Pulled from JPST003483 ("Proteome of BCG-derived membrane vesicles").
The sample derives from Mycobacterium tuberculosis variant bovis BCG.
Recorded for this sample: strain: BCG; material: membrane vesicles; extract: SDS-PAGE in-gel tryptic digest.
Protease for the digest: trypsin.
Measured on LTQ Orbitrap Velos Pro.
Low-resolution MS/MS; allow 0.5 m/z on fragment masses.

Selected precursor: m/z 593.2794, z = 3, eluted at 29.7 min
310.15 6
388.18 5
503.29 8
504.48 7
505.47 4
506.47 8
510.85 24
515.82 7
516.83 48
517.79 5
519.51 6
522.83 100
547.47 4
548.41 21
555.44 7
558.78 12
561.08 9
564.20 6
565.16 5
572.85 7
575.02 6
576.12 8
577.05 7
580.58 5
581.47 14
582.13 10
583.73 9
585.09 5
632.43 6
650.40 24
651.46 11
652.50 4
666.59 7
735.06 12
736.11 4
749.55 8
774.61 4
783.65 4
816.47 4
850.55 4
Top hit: D[Dehydrated]DPHAC[Carbamidomethyl]YSTVFDKLK 40%; DD[Dehydrated]PHAC[Carbamidomethyl]YSTVFDKLK 40%
The doubt is over which residue is modified.
Fragment matches (top candidate):
- 522.83: y13+++
- 516.83: y13-H2O+++
- 650.40: y5+
- 735.06: y12++
- 651.46: y5+ 13C
- 561.08: y14+++
- 506.47: b9-H2O++
- 749.55: y6+
- 503.29: y4+
- 666.59: y11++
- 310.15: b3+
- 632.43: y5-H2O+
- 388.18: y3+
- 783.65: y13++
- 850.55: y7+
- 816.47: b14++